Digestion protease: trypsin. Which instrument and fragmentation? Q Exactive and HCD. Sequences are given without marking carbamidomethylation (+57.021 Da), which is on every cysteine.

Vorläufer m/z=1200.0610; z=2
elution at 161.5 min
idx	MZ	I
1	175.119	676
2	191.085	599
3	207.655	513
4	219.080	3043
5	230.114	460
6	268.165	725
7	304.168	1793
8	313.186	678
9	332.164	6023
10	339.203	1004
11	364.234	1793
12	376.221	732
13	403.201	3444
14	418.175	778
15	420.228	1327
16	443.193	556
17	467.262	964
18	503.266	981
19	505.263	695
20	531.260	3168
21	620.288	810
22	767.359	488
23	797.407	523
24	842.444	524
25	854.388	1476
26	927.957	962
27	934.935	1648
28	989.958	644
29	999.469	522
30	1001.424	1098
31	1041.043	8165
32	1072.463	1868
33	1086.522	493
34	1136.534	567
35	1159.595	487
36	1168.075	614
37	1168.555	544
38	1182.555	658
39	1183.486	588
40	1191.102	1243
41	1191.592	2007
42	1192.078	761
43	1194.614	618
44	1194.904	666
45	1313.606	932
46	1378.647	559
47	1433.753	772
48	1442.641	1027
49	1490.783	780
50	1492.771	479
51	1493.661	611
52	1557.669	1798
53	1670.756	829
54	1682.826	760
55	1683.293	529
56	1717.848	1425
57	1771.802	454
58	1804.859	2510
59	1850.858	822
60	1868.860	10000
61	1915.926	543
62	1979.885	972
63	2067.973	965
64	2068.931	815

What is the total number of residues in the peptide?
Its length is 21 residues.

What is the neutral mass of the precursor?
M = (m/z − 1.00728) × 2 = 2398.107 Da.

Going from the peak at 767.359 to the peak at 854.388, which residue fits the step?
Spacing 87.029 -> serine (S), residue mass 87.032.

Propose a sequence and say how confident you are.
1. M[Oxidation]ALAQPTLDEIQAM[Oxidation]SFDEQTK	very high

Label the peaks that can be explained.
* 191.085 = a2+
* 219.080 = b2+
* 230.114 = internal QT
* 268.165 = b3-CH4SO+
* 304.168 = a3+
* 313.186 = internal LAQ
* 332.164 = b3+
* 339.203 = b4-CH4SO+
* 376.221 = y3+
* 403.201 = b4+
* 467.262 = b5-CH4SO+
* 503.266 = a5+
* 505.263 = y4+
* 531.260 = b5+
* 620.288 = y5+
* 767.359 = y6+
* 842.444 = b8+
* 854.388 = y7+
* 934.935 = y16++
* 989.958 = y17-H2O++
* 1001.424 = y8+
* 1072.463 = y9+
* 1086.522 = b10+
* 1183.486 = y10-NH3+
* 1313.606 = y11+
* 1378.647 = y12-CH4SO+
* 1442.641 = y12+
* 1557.669 = y13+
* 1670.756 = y14+
* 1771.802 = y15+
* 1804.859 = y16-CH4SO+
* 1850.858 = y16-H2O+
* 1868.860 = y16+
* 1979.885 = y17-NH3+
* 2067.973 = y18+

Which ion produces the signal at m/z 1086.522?
Ion b10+ is the peak at m/z 1086.522: the first 10 residues (MALAQPTLDE), charge 1+.

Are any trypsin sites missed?
There are none.

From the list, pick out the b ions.
b2, b3, b4, b5, b8 and b10.